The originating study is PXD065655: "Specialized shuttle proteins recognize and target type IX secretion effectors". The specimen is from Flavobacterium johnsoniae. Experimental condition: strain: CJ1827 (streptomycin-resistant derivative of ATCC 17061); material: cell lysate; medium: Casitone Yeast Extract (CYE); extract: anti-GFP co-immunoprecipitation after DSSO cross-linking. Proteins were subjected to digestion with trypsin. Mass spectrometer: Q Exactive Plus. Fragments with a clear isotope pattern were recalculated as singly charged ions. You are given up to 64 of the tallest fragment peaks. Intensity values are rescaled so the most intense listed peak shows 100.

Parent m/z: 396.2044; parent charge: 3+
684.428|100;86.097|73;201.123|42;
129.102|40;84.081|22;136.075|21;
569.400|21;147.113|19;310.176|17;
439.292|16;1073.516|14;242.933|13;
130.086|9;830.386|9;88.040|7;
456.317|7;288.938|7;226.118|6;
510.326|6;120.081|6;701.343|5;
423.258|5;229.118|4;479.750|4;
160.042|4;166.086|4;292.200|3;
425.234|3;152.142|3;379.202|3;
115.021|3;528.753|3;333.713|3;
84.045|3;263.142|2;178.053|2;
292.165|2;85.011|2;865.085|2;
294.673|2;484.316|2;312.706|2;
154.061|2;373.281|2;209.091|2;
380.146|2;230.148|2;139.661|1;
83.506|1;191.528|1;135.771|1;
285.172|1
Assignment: IDKEDYIYK
Probability: 0.99
Modified residues: none; Formula: C55H83N11O18; Monoisotopic mass: 1185.5918 Da; Share of listed intensity explained: 56%; Cleavages seen: 7 of 8; From protein: Protein translocase subunit SecA (secA, A0A1M5JL05); Taxon: Flavobacterium johnsoniae; Measured neutral mass: 1185.591 Da
Peak identities: {"86.097": "Imm-L/I", "201.123": "a2", "129.102": "y1-H2O", "84.081": "Imm-K-NH3", "136.075": "Imm-Y", "147.113": "y1", "310.176": "y2", "1073.516": "y8", "130.086": "y1-NH3", "830.386": "y6", "88.040": "Imm-D", "701.343": "y5", "423.258": "y3", "229.118": "b2", "479.750": "y7++", "528.753": "y8-NH3++", "84.045": "Imm-E-H2O", "292.165": "y2-H2O"}